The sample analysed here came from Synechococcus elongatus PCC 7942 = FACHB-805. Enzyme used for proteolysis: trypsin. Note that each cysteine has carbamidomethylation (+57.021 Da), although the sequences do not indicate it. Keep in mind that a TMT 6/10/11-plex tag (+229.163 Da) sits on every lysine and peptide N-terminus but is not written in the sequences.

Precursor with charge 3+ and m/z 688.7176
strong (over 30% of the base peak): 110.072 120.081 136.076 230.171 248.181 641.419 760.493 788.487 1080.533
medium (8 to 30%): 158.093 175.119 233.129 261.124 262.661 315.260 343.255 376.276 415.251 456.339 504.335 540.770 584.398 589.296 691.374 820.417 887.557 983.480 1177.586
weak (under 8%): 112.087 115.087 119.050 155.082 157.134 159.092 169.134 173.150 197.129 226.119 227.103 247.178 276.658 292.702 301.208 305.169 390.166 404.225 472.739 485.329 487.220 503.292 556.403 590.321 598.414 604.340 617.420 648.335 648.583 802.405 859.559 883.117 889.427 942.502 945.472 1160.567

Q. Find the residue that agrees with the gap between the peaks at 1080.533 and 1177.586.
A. Between the peaks lies a gap of 97.053, matching proline (P), for which the residue mass is 97.053.

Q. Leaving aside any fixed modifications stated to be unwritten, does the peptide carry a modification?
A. No.

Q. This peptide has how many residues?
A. Number of residues: 16.

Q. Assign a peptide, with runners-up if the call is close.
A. ILQGFVPPYESTVTQR
Assignment confidence: confident, 99%

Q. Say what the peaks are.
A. 112.087 [immonium R-NH3] | 120.081 [immonium F] | 136.076 [immonium Y] | 158.093 [y1-NH3] | 169.134 [internal-VP-CO] | 175.119 [y1] | 197.129 [internal-VP] | 230.171 [cleaved tag] | 233.129 [internal-PY-CO] | 261.124 [internal-PY] | 315.260 [a1] | 343.255 [b1] | 390.166 [internal-PYE] | 404.225 [y3] | 456.339 [b2] | 487.220 [internal-PPYE] | 503.292 [y4] | 540.770 [y9++] | 556.403 [a3] | 584.398 [b3] | 589.296 [y10++] | 604.340 [y5] | 641.419 [b4] | 691.374 [y6] | 760.493 [a5] | 788.487 [b5] | 802.405 [y7-H2O] | 820.417 [y7] | 859.559 [a6] | 887.557 [b6] | 983.480 [y8] | 1080.533 [y9] | 1160.567 [y10-NH3] | 1177.586 [y10]

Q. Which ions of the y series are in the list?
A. y1, y3, y4, y5, y6, y7, y8, y9 and y10.

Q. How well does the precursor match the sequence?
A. The calculated m/z comes out at 688.7158, for an error of +2.7 ppm.